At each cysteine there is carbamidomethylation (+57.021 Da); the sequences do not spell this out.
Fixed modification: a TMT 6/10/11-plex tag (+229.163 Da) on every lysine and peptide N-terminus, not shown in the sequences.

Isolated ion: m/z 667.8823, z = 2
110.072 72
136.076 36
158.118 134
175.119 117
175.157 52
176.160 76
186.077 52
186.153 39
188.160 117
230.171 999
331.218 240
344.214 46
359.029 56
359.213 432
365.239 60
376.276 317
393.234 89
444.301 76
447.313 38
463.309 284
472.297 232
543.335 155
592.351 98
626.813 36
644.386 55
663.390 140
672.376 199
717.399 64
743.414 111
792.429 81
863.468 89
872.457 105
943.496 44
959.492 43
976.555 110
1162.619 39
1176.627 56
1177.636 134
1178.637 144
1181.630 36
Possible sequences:
1) ELAEAESK [0.99]
Modified residues: only the fixed ones
Monoisotopic mass: 1333.7495 Da
Intensity explained: 71%
Ion assignments:
ion	m/z
intact tag	230.17
b1	359.21
y1	376.28
y2	463.31
a1	331.22
b2	472.30
b4	672.38
b3	543.34
y4	663.39
b5	743.41
y7	976.56
b6	872.46
y3	592.35
y6	863.47
y5	792.43
a2	444.30
a4	644.39
b7	959.49

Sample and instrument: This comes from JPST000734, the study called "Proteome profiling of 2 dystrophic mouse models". The sample material stems from Mus musculus. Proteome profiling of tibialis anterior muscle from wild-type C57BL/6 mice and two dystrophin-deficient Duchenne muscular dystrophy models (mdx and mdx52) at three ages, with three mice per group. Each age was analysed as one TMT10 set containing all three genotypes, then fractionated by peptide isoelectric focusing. Recorded for this sample: strain: C57BL/6 background; material: tibialis anterior muscle; health: mixed: healthy and Duchenne muscular dystrophy models; multiplexed genotypes: wild type, mdx, mdx52 (3 mice each); fraction: IEF fraction 32. Protease for the digest: trypsin. Setup: Q Exactive, HCD.